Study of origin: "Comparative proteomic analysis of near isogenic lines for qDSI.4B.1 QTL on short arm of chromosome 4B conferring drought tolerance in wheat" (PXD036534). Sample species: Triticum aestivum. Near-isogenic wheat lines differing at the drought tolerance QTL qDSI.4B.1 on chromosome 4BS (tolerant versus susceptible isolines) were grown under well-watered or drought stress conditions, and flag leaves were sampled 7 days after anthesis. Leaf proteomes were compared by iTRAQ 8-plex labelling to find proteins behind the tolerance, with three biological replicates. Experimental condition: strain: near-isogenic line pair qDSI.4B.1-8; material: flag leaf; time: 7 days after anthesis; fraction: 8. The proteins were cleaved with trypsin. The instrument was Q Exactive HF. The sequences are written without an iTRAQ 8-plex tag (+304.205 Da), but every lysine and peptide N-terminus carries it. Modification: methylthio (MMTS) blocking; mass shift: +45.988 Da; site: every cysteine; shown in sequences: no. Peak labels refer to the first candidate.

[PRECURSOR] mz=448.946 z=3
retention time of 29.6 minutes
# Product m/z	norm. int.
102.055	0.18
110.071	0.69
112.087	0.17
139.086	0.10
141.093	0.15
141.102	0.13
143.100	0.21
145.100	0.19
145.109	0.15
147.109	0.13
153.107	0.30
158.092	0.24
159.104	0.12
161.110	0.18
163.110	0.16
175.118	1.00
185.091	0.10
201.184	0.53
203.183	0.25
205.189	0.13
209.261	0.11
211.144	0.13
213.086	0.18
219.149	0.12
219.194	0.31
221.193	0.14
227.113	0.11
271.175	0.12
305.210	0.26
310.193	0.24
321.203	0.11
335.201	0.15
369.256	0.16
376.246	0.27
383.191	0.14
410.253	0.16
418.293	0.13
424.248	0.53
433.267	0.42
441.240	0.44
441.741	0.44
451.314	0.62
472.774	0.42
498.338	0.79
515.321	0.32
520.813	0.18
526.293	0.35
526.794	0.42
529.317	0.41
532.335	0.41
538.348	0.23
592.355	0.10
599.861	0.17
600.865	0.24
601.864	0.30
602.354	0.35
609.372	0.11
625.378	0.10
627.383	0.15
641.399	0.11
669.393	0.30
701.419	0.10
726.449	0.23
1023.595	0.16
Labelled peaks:
y1 +R: 175.118
y4 +PLL: 498.338
y5 +E: 627.383
y6 +V: 726.449
b1 +A: 376.246
b3++ +SR: 310.193
b5++ +VE: 424.248
b6++ +P: 472.774
b7++ +L: 529.317
y1-NH3: 158.092
y2-NH3: 271.175
y5-H2O: 609.372
y7-NH3++: 433.267
b3-NH3: 602.354
b4-NH3: 701.419
imm(E): 102.055
imm(R-NH3): 112.087
cleaved tag: 305.210
Proposed peptide: ASRVEPLLR (confidence 99%)
PTMs: only the fixed ones
Theoretical neutral mass: 1343.8192 Da
Share of listed intensity explained: 37%
Bond coverage: 7 of 8